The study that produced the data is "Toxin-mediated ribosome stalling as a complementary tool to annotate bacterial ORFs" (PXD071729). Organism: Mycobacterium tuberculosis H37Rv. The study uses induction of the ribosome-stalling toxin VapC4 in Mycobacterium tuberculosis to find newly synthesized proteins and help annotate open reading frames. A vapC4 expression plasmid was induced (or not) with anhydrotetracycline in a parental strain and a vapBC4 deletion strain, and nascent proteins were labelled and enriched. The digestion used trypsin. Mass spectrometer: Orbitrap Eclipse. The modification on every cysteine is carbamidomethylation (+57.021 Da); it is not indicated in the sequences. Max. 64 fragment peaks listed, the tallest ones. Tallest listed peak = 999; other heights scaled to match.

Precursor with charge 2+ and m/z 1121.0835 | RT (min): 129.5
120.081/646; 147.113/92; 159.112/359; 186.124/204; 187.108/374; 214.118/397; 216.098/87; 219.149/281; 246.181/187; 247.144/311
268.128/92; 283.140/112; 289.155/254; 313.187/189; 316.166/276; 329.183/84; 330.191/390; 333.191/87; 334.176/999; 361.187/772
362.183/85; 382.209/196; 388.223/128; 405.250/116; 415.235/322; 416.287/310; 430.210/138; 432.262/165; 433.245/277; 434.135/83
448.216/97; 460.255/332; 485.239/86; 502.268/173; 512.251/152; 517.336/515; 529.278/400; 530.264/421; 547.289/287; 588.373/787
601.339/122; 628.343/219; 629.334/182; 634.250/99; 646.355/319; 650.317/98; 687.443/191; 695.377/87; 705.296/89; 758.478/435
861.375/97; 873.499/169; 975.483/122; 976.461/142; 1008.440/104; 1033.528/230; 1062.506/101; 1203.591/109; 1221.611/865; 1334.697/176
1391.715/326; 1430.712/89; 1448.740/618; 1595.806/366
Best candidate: SVFVNVFGGITSCDAVATGIVK (prob. 99%)
PTMs: only the fixed ones
Formula: C100H161N25O31S
Monoisotopic mass: 2240.1511 Da
Share of listed intensity explained: 80%
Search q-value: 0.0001
Source protein: Succinate--CoA ligase [ADP-forming] subunit beta (sucC, P9WGC5)
Species: Mycobacterium tuberculosis
Observed mass: 2240.152 Da
Order not fixed by the main ion series: S1-V2, T11-S12, G19-I20
Marked peaks:
334.176 b3
1221.611 y12
588.373 y6
361.187 FVN internal
120.081 F immonium
1448.740 y15
517.336 y5
758.478 y8
530.264 b5-NH3
529.278 b5-H2O
214.118 VN internal
187.108 b2
1595.806 y16
159.112 a2
460.255 VFVN internal
1391.715 y14
415.235 b4-H2O
646.355 b6
247.144 VF internal
416.287 y4
547.289 b5
219.149 VF-CO internal
433.245 b4
316.166 b3-H2O
1033.528 y10
628.343 b6-H2O
186.124 VN-CO internal
687.443 y7
313.187 VNV internal
246.181 y2
629.334 b6-NH3
1334.697 y13
873.499 y9
405.250 a4
1203.591 y12-H2O
147.113 y1
329.183 GGIT internal
434.135 SCDA internal